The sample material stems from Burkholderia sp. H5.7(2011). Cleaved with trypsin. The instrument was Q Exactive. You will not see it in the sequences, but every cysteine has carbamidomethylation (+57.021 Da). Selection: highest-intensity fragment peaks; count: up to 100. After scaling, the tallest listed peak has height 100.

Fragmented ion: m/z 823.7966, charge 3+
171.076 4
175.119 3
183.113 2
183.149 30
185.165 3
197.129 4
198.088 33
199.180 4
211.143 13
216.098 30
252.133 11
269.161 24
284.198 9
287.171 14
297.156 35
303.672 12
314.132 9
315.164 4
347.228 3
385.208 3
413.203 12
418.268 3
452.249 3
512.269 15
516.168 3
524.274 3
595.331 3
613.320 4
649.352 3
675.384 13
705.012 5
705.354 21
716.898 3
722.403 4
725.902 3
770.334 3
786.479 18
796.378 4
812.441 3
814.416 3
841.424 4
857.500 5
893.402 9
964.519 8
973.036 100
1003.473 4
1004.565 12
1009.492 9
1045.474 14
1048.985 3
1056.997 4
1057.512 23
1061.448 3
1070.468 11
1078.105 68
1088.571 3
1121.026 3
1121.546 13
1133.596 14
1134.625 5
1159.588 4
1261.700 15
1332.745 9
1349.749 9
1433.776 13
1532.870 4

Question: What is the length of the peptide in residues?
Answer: The peptide is 25 residues long.

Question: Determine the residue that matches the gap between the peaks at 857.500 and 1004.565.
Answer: gap=147.065; residue=phenylalanine (F); residue mass=147.068

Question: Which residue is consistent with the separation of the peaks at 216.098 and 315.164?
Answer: The spacing of 99.066 matches valine (V), whose residue mass is 99.068.

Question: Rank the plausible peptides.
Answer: GASVPIPTDVVTAKEFAPTAVATVK
Conf.: 99%
Alternatives: none found

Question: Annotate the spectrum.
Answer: 183.149 (PI-28 internal), 197.129 (VP internal), 198.088 (b3-18), 211.143 (PI internal), 216.098 (b3), 287.171 (a4), 297.156 (b4-18), 314.132 (PTD internal), 315.164 (b4), 347.228 (y3), 413.203 (PTDV internal), 418.268 (y4), 512.269 (PTDVV internal), 524.274 (PIPTD internal), 613.320 (PTDVVT internal), 786.479 (y8), 857.500 (y9), 964.519 (y19-17(2+)), 973.036 (y19(2+)), 1004.565 (y10), 1078.105 (y21(2+)), 1261.700 (y12), 1332.745 (y13), 1433.776 (y14), 1532.870 (y15)